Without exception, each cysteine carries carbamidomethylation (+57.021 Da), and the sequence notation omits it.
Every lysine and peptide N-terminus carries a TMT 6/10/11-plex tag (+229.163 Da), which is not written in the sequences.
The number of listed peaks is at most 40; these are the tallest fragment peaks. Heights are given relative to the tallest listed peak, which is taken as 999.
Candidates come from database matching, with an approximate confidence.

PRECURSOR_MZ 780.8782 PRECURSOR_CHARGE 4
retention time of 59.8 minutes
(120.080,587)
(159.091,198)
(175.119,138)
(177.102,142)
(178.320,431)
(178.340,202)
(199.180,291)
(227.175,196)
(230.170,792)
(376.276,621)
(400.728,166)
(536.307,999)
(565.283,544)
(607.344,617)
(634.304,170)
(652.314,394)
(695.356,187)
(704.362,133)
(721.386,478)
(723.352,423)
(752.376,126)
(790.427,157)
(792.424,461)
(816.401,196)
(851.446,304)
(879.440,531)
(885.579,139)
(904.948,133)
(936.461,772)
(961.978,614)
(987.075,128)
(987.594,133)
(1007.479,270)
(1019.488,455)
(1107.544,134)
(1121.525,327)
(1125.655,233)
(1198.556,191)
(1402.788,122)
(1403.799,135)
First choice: GYDSAGVGFDGGNDKDWEANACK
Chance of being right: 0.99
Cleavages seen: 14 of 22; Protein match: Glutamine--fructose-6-phosphate aminotransferase [isomerizing] 1 (GFPT1, Q06210)
Assigned peaks: Imm-F = 120.080 | Imm-W = 159.091 | whole tag = 230.170 | y1 = 376.276 | y2 = 536.307 | b3 = 565.283 | y3 = 607.344 | b4-H2O = 634.304 | b4 = 652.314 | a5 = 695.356 | y4-NH3 = 704.362 | y4 = 721.386 | b5 = 723.352 | y5 = 792.424 | a7 = 851.446 | b7 = 879.440 | y11^2 = 904.948 | b8 = 936.461 | y13^2 = 961.978 | b16^2 = 1007.479 | y14^2 = 1019.488 | y7 = 1107.544 | y16^2 = 1121.525 | b10 = 1198.556

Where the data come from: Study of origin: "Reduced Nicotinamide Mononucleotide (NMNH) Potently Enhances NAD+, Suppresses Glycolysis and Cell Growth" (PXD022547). The sample was obtained from Homo sapiens. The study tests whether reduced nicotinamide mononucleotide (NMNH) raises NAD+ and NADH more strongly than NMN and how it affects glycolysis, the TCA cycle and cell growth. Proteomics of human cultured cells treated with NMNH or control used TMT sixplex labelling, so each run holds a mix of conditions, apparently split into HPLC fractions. Experimental condition: material: cultured cells. The sample was digested using trypsin. The instrument was Orbitrap Fusion Lumos, and the fragmentation method was HCD.